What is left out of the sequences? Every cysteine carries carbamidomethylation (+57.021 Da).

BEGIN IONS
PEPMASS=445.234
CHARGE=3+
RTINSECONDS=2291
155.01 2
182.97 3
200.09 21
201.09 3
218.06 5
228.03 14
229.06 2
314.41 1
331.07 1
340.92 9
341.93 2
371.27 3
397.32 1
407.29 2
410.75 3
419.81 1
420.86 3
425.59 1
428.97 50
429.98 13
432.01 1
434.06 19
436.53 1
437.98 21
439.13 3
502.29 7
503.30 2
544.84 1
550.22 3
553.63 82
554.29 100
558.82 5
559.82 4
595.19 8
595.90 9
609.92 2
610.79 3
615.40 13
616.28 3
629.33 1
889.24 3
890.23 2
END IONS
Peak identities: none
First choice: no confident match
Precursor neutral mass: 1332.680 Da

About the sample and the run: Cleavage enzyme: trypsin. The fragmentation method was CID. Low-resolution MS/MS; allow 0.5 m/z on fragment masses.